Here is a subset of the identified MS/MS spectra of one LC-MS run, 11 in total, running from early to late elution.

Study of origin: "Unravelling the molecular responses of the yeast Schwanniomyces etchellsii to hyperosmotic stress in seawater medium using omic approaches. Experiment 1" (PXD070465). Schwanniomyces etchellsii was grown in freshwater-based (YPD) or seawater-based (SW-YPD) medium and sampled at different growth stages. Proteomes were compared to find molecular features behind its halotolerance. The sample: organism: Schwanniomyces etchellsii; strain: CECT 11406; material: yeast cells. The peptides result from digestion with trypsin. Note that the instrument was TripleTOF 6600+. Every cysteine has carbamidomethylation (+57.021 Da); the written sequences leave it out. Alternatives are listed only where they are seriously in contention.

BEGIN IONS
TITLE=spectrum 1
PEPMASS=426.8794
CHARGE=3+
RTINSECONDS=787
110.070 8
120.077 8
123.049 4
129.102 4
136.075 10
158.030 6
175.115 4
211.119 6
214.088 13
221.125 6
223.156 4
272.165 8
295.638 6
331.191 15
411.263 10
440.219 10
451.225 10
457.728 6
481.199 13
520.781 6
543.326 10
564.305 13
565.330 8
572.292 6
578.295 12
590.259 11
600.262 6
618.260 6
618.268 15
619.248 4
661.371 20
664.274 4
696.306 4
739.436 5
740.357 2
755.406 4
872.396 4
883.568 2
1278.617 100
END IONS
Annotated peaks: 110.070 immonium H, 175.115 y1, 223.156 a2, 331.191 y5^2+, 451.225 y3, 481.199 b4, 564.305 y4, 590.259 a5, 600.262 b5-H2O, 618.260 b5, 661.371 y5, 1278.617 precursor
Peptide candidates: {"HLDDHPLFER": "90%"}
Formula: C57H83N17O17
Calculated monoisotopic mass: 1277.6153 Da
Neutral mass: 1277.616 Da

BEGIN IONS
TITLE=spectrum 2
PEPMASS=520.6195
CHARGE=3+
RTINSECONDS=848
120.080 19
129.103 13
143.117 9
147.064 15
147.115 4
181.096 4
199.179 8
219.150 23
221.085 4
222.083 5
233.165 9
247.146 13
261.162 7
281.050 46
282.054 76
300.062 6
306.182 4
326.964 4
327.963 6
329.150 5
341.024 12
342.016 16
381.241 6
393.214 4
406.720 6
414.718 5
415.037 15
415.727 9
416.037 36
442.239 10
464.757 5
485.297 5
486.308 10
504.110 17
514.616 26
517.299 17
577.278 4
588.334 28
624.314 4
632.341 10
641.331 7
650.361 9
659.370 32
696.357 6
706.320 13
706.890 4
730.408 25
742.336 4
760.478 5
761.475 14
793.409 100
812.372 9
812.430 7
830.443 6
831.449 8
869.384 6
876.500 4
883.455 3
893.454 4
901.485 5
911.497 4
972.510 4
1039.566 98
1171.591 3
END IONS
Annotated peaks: 120.080 immonium F, 129.103 y1-H2O, 147.115 y1, 233.165 a2, 261.162 b2, 406.720 b7-H2O^2+, 415.727 b7^2+, 442.239 b8-H2O^2+, 464.757 y10^2+, 514.616 precursor-H2O^3+, 517.299 y5, 588.334 y6, 632.341 b5, 641.331 y13-H2O^2+, 650.361 y13^2+, 659.370 y7, 706.890 y14^2+, 730.408 y8, 812.430 b7-H2O, 830.443 b7, 831.449 y9, 883.455 b8-H2O, 901.485 b8, 911.497 y10-NH3, 972.510 b9, 1171.591 y12
Peptide candidates: {"FLKNEPTAAAADIAK": "99%"}
Formula: C70H114N18O22
Calculated monoisotopic mass: 1558.8355 Da
Neutral mass: 1558.837 Da

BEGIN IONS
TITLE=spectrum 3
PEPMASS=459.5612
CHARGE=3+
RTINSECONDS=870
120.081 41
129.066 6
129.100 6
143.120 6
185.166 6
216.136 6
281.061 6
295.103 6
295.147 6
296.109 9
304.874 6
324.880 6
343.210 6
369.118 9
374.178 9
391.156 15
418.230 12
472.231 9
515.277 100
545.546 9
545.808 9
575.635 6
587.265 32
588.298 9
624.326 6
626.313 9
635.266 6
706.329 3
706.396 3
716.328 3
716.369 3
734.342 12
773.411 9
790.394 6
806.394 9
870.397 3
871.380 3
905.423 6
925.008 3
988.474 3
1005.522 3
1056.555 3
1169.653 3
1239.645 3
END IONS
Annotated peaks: 120.081 immonium F, 129.100 y1-H2O, 216.136 y2-H2O, 391.156 internal DFQ, 418.230 y4, 472.231 b5, 515.277 y5, 587.265 b6, 626.313 y6-NH3, 706.329 a7, 716.328 b7-H2O, 734.342 b7, 790.394 y7, 905.423 y8
Peptide candidates: {"ATEAVDFQPPSSK": "90%"}
Formula: C60H93N15O22
Calculated monoisotopic mass: 1375.6620 Da
Neutral mass: 1375.662 Da

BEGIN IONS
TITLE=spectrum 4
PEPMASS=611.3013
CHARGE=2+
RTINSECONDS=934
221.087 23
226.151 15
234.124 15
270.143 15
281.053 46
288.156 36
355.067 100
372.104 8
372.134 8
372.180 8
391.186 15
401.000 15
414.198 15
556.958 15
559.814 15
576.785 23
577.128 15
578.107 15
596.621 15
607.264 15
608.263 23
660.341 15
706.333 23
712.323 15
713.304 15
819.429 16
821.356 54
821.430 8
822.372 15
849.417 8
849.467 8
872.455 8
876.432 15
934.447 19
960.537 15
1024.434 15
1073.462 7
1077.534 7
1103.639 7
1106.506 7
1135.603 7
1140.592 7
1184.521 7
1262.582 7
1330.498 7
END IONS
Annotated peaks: 270.143 b3-H2O, 288.156 b3, 391.186 y3, 607.264 y5, 706.333 y6, 821.356 y7, 934.447 y8
Peptide candidates: {"SSLIDVSEESR": "99%"}
Formula: C49H84N14O22
Calculated monoisotopic mass: 1220.5885 Da
Neutral mass: 1220.588 Da

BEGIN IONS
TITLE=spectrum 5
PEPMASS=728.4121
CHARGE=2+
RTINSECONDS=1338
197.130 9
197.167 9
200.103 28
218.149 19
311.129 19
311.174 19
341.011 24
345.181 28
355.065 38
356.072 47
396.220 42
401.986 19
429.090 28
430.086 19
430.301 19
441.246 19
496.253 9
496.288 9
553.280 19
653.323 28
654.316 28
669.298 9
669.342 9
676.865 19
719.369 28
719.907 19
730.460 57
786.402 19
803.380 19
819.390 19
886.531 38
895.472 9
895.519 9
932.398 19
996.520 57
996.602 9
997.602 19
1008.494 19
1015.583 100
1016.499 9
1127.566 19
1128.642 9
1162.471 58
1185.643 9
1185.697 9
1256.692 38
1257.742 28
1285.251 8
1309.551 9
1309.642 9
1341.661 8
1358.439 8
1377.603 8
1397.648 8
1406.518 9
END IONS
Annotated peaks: 200.103 b2, 218.149 y2, 430.301 y4, 441.246 b5, 719.907 precursor-NH3^2+, 730.460 y7, 886.531 y9, 1008.494 b11-H2O, 1015.583 y10, 1128.642 y11, 1185.697 y12
Peptide candidates: {"QAAGIEGVSNVLVAK": "99%"}
Formula: C63H110N18O21
Calculated monoisotopic mass: 1454.8093 Da
Neutral mass: 1454.810 Da

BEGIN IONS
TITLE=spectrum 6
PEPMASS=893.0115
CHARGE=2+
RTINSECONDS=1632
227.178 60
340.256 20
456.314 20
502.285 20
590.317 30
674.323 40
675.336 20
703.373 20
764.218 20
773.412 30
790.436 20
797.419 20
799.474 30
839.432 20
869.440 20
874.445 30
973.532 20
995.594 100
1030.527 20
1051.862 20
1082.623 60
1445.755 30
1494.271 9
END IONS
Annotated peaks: 227.178 b2, 340.256 b3, 456.314 y4, 790.436 b7, 799.474 y9, 995.594 y11, 1082.623 y12, 1445.755 y15
Peptide candidates: {"ILIEAYSPVGGTGAPVLK": "90%"}
Formula: C83H137N19O24
Calculated monoisotopic mass: 1784.0084 Da
Neutral mass: 1784.008 Da

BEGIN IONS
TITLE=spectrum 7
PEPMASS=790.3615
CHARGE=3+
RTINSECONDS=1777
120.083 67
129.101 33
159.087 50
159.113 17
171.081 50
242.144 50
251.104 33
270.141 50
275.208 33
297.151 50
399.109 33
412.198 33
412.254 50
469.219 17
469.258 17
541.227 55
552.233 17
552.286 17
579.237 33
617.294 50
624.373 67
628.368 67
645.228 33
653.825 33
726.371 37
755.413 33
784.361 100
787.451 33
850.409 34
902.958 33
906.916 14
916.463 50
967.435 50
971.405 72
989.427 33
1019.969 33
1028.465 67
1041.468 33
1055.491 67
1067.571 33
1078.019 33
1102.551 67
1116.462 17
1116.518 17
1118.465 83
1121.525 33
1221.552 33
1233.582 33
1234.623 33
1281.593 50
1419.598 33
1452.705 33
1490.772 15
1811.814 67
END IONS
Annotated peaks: 120.083 immonium F, 129.101 y1-H2O, 275.208 y2, 297.151 b3-H2O, 541.227 b5-NH3, 617.294 y9^2+, 624.373 y5, 784.361 precursor-H2O^3+, 916.463 y7, 971.405 b10-H2O, 989.427 b10, 1102.551 y8, 1118.465 b11-H2O, 1233.582 y9, 1811.814 y15
Peptide candidates: {"QSVNEGTSDAFMWEYFTTKK": "90%"}
Formula: C106H153N25O35S
Calculated monoisotopic mass: 2368.0682 Da
Neutral mass: 2368.063 Da

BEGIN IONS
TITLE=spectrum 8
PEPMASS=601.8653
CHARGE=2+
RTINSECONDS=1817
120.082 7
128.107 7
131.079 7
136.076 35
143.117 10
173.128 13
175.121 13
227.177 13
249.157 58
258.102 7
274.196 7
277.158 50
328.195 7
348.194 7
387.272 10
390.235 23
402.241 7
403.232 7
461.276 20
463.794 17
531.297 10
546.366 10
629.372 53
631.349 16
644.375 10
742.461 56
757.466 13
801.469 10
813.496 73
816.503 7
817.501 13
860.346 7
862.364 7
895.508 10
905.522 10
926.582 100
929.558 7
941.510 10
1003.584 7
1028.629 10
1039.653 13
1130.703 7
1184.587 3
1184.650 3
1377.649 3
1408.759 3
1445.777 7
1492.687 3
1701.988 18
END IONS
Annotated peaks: 136.076 immonium Y, 175.121 y1, 227.177 internal LL, 249.157 a2, 277.158 b2, 387.272 y3, 390.235 b3, 461.276 b4, 463.794 y8^2+, 629.372 y5, 742.461 y6, 813.496 y7, 926.582 y8, 929.558 b8, 1028.629 b9, 1039.653 y9
Peptide candidates: {"YLLALNQLVR": "99%"}
Formula: C56H95N15O14
Calculated monoisotopic mass: 1201.7183 Da
Neutral mass: 1201.716 Da

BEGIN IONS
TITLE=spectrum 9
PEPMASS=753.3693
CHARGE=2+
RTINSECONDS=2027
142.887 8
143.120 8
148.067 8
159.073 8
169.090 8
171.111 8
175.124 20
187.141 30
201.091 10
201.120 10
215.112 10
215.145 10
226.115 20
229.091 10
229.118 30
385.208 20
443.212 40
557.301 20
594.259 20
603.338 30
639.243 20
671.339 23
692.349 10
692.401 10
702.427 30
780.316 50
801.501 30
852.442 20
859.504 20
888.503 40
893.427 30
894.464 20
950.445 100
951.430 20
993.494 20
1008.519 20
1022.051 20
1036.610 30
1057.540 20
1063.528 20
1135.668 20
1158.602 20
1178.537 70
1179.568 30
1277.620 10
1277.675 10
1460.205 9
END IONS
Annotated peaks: 201.120 a2, 229.118 b2, 385.208 internal VDLG, 443.212 b4, 594.259 y5, 893.427 y7, 894.464 b8-H2O, 950.445 y8, 1008.519 b9-H2O, 1063.528 y9, 1178.537 y10, 1277.620 y11
Peptide candidates: {"DLVDLGLWNDSMK": "99%"}
Formula: C66H104N16O22S
Calculated monoisotopic mass: 1504.7232 Da
Neutral mass: 1504.724 Da

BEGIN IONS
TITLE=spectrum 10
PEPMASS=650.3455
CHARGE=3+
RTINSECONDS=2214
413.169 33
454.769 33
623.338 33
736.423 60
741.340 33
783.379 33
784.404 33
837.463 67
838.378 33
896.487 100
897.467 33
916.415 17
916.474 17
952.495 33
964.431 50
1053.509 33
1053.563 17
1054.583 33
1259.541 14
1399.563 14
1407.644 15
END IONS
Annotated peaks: 623.338 y5, 736.423 y6, 837.463 y7, 896.487 b9, 952.495 y8, 1053.563 y9
Peptide candidates: {"STSHLVTGITDTLESFIK": "90%"}
Formula: C86H141N21O30
Calculated monoisotopic mass: 1948.0153 Da
Neutral mass: 1948.015 Da

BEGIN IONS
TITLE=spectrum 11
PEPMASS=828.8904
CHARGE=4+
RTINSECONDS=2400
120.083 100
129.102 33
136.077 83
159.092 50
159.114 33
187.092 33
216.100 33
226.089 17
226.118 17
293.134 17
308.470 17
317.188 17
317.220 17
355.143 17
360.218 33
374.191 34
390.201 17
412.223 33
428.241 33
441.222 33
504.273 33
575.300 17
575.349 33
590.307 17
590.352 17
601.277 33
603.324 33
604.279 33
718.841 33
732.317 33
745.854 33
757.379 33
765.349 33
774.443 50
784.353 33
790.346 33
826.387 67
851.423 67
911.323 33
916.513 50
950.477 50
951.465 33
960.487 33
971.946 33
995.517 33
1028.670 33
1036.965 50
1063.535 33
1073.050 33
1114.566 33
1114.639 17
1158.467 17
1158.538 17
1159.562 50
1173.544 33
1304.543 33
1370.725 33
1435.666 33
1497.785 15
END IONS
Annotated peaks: 120.083 immonium F, 136.077 immonium Y, 159.092 immonium W, 441.222 y3, 504.273 b4, 604.279 y4, 826.387 y13^2+, 851.423 b7, 960.487 y7, 971.946 y15^2+, 1159.562 y9, 1435.666 y11
Peptide candidates: {"FKDIFAEVYQEYQSEFEAQGLWYEHR": "90%"}
Formula: C155H210N36O46
Calculated monoisotopic mass: 3311.5200 Da
Neutral mass: 3311.532 Da